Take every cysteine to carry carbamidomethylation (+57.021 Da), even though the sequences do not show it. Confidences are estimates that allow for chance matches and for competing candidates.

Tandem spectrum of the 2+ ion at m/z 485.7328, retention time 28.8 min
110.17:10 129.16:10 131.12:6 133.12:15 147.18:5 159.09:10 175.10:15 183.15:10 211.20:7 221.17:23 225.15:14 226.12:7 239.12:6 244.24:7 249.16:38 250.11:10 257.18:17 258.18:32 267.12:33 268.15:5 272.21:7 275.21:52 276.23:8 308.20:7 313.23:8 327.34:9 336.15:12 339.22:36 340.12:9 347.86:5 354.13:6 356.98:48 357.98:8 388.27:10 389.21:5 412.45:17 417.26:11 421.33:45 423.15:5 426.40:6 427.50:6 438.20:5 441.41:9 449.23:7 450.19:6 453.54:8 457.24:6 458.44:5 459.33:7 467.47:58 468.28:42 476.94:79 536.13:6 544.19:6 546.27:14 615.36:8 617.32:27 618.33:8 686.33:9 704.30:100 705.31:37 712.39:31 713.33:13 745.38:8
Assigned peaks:
- y1, 175.10
- y3, 417.26
- y4, 546.27
- y5, 617.32
- y6, 704.30
- y7(2+), 421.33
- b2, 267.12
- b3, 354.13
- y6-H2O, 686.33
- b2-H2O, 249.16
- b3-H2O, 336.15
- b5-H2O, 536.13
- a2, 239.12
- precursor-H2O(2+), 476.94
- immonium H, 110.17
- y5+i, 618.33
- y6+i, 705.31
Top candidate: EHSAELER [99%]
Explained intensity: 41%; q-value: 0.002; Precursor neutral mass: 969.451 Da; Order not shown by the fragments: L6-E7

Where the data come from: Proteins were subjected to digestion with trypsin. Fragmentation was done with HCD. The fragment scans are low resolution (about ±0.5 m/z).